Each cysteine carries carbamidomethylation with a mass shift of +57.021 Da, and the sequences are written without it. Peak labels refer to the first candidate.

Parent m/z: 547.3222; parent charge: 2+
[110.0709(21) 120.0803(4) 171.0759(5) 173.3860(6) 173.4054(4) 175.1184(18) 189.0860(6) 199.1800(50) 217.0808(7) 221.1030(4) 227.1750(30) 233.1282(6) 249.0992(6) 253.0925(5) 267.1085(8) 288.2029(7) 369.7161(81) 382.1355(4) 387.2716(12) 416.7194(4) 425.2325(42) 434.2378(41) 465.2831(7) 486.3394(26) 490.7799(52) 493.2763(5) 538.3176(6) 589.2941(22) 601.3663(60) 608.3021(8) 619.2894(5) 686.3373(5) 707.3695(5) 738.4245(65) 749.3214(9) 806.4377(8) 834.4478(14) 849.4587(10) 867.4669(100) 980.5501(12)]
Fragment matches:
867.4669 → y7
369.7161 → y6(2+)
738.4245 → y6
601.3663 → y5
490.7799 → y8(2+)
199.1800 → a2
425.2325 → y7-H2O(2+)
434.2378 → y7(2+)
227.1750 → b2
486.3394 → y4
110.0709 → imm(H)
175.1184 → y1
980.5501 → y8
387.2716 → y3
849.4587 → y7-H2O
806.4377 → b7
267.1085 → EH internal
608.3021 → b5
288.2029 → y2
465.2831 → a4
249.0992 → EH-H2O internal
538.3176 → parent-H2O(2+)
707.3695 → b6
493.2763 → b4
253.0925 → HD internal
382.1355 → EHD internal
Possible peptides:
- LLEHDVVLR, probability 99%
Molecular formula: C49H84N14O14 | Calculated mass: 1092.6291 Da | Error: +0.6 ppm | Share of listed intensity explained: 87% | Bond coverage: 8 of 8 | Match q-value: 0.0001 | Precursor neutral mass: 1092.630 Da | Residues the ladder does not order: none

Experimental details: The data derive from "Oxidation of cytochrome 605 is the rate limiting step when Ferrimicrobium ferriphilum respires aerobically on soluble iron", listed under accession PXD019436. The biological material was derived from Ferrimicrobium acidiphilum DSM 19497. Sample conditions: run type: fraction series; strain: DSM 19497; material: cells; fraction: basic reverse phase fraction 09. Digestion protease: trypsin. Tandem mass spectra were obtained on Orbitrap Fusion by means of HCD fragmentation.